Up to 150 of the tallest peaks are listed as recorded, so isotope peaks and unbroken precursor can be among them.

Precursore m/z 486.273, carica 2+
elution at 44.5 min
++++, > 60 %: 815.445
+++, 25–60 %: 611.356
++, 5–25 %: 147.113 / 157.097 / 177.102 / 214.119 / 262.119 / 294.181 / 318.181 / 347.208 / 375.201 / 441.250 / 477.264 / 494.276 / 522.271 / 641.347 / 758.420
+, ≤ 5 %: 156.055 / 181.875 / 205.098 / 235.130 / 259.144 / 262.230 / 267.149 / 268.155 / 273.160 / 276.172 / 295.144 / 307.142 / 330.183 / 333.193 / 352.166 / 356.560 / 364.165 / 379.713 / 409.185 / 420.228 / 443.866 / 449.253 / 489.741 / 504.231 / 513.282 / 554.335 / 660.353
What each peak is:
ion	m/z
y1	147.113
y2	294.181
y3	441.250
y4	554.335
y5	611.356
y6	758.420
y6²⁺	379.713
y7	815.445
b2	157.097
b3	214.119
y2-H2O	276.172
b6-H2O	513.282
b7-H2O	660.353
prec-H2O²⁺	477.264
int GF-CO	177.102
int GF	205.098
int GFG	262.119
int FF-CO	267.149
int FF	295.144
int FGL	318.181
int GFGL	375.201
int FF-CO iso1	268.155
Possible peptides:
1. GVGFGLFFK | secure, 99%
Formula: C50H70N10O10
Calculated mass: 970.5276 Da
Bond coverage: 7 of 8
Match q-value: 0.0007
Measured neutral mass: 970.531 Da
Stretches of unproven order: G1-V2

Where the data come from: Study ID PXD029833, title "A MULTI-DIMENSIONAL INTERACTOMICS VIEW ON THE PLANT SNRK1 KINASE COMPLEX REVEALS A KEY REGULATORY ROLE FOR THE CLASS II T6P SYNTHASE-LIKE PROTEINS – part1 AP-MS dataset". The sample comes from Arabidopsis thaliana. For digestion, trypsin was used.